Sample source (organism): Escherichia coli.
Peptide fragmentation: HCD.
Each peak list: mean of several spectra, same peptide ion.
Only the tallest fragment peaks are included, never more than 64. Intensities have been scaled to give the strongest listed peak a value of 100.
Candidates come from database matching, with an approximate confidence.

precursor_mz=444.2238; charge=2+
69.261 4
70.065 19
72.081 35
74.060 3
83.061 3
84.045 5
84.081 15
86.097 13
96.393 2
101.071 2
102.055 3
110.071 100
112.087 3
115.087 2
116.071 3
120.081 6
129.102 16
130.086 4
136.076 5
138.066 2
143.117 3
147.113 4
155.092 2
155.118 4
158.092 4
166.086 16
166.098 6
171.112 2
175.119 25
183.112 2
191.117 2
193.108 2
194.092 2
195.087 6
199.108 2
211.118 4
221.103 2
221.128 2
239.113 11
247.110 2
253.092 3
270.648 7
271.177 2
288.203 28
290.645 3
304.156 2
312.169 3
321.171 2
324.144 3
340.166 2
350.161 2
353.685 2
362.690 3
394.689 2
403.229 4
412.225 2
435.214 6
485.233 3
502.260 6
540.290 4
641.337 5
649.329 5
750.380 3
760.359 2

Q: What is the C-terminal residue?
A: R (arginine).

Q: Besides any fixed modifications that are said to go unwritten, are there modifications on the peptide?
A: Yes, the peptide is modified: oxidation on M2.

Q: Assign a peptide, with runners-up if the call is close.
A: VM(ox)THDLR (99%)

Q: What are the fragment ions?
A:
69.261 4 unknown
70.065 19 unknown
72.081 35 V immonium
74.060 3 T immonium
83.061 3 unknown
84.045 5 unknown
84.081 15 unknown
86.097 13 L/I immonium
96.393 2 unknown
101.071 2 unknown
102.055 3 unknown
110.071 100 H immonium
112.087 3 R-NH3 immonium
115.087 2 unknown
116.071 3 unknown
120.081 6 unknown
129.102 16 unknown
130.086 4 unknown
136.076 5 unknown
138.066 2 unknown
143.117 3 unknown
147.113 4 unknown
155.092 2 unknown
155.118 4 unknown
158.092 4 y1-NH3+
166.086 16 unknown
166.098 6 unknown
171.112 2 unknown
175.119 25 y1+
183.112 2 b2-CH4SO+
191.117 2 unknown
193.108 2 unknown
194.092 2 unknown
195.087 6 unknown
199.108 2 unknown
211.118 4 TH-CO internal
221.103 2 TH-H2O internal
221.128 2 unknown
239.113 11 TH internal
247.110 2 b2+
253.092 3 HD internal
270.648 7 y4++
271.177 2 y2-NH3+
288.203 28 y2+
290.645 3 unknown
304.156 2 unknown
312.169 3 y5-H2O++
321.171 2 y5++
324.144 3 unknown
340.166 2 unknown
350.161 2 unknown
353.685 2 unknown
362.690 3 y6-CH4SO++
394.689 2 y6++
403.229 4 y3+
412.225 2 precursor-CH4SO++
435.214 6 precursor-H2O++
485.233 3 unknown
502.260 6 unknown
540.290 4 y4+
641.337 5 y5+
649.329 5 b6-CH4SO+
750.380 3 unknown
760.359 2 unknown

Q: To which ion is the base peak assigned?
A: m/z: 110.071 | Ion: H immonium | Description: the immonium ion of histidine

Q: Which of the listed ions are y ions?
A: y1, y2, y3, y4, y5 and y6.